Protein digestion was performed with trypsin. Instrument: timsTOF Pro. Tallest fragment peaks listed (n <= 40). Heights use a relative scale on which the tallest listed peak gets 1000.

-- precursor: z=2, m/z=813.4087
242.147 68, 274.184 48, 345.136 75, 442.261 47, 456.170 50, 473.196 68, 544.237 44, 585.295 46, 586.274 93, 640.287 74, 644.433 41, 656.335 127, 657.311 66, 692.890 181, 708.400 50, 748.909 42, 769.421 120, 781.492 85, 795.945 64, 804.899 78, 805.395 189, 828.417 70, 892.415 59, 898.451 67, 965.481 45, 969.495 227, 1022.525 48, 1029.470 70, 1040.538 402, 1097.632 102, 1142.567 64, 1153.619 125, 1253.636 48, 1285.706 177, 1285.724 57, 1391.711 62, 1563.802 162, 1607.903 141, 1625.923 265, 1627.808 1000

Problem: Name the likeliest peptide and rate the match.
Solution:
1) SQEQLAAELAEHTAK: 99%

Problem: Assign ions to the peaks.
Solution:
345.136,b(3)
456.170,b(4)-NH3
473.196,b(4)
585.295,y(5)
586.274,b(5)
640.287,b(6)-NH3
656.335,y(6)
657.311,b(6)
769.421,y(7)
804.899,p-NH3^2
898.451,y(8)
969.495,y(9)
1022.525,y(10)-H2O
1040.538,y(10)
1153.619,y(11)
Probably mixed in: LQVTSSTGAHTAVLIK, 2+, precursor 813.46. Ions: b(2) 242.147, b(4) 442.261, y(6) 644.433, y(7) 781.492, b(13) 1253.636, y(13) 1285.706